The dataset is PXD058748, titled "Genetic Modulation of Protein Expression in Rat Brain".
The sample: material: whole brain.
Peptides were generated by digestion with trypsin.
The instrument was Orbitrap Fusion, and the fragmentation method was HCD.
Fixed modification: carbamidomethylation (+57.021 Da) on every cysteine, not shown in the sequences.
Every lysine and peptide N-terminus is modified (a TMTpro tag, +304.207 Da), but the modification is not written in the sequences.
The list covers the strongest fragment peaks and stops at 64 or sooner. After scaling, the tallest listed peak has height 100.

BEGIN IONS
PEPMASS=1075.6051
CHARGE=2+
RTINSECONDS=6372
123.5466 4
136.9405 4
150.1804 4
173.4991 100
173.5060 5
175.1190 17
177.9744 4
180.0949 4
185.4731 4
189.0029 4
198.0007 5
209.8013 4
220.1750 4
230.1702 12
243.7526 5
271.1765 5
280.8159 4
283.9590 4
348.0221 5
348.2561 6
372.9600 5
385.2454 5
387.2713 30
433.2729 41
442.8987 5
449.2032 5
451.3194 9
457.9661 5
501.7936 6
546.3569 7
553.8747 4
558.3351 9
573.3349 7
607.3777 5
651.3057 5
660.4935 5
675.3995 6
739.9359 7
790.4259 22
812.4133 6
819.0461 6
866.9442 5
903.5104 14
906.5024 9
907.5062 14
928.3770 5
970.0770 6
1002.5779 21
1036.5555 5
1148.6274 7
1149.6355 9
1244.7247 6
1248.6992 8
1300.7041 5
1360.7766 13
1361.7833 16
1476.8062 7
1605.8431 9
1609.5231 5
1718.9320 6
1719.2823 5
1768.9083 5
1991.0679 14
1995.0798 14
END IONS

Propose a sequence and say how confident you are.
QLEDLVIEAVYADVLR
Estimated probability: 99%

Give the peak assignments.
y1	175.1190
y2-17	271.1765
y3	387.2713
b1	433.2729
VYAD internal	449.2032
b2	546.3569
y5	573.3349
b3	675.3995
b4	790.4259
b5	903.5104
y8	906.5024
b6	1002.5779
y10	1148.6274
y10 iso1	1149.6355
y12	1360.7766
y12 iso1	1361.7833